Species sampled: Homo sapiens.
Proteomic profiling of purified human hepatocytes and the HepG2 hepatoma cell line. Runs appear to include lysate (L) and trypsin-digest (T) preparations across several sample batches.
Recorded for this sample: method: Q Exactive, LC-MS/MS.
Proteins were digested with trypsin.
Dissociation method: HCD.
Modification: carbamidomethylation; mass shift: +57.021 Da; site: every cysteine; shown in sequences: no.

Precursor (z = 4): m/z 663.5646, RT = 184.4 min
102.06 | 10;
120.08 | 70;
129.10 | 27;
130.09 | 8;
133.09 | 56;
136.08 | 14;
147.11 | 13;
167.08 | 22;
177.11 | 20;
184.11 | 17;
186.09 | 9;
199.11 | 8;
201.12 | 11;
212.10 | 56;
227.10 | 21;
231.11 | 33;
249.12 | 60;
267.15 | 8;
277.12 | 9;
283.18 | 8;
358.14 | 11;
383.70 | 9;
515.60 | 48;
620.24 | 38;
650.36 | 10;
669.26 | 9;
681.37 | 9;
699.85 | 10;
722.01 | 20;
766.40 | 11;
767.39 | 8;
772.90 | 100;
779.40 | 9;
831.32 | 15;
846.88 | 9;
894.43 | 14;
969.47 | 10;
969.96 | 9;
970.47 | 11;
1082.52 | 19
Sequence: EFPNPEMFDPRHFLDEGGNFKK (confidence 90%)
Formula: C121H171N31O35S
Calculated monoisotopic mass: 2650.2275 Da
Intensity explained: 69%
Species: Homo sapiens
Observed mass: 2650.229 Da
Fragment assignments: 102.06 (a1), 120.08 (imm F), 129.10 (y1-H2O), 130.09 (y1-NH3), 147.11 (y1), 184.11 (internal PN-CO), 199.11 (internal PE-CO), 212.10 (internal PN), 227.10 (internal PE), 249.12 (a2), 277.12 (b2), 358.14 (internal PEM), 515.60 (y13+++), 620.24 (internal PEMFD), 650.36 (y6), 722.01 (y18+++), 766.40 (internal PRHFLD), 772.90 (y13++), 779.40 (y7), 894.43 (y8), 969.47 (y16++), 1082.52 (y18++)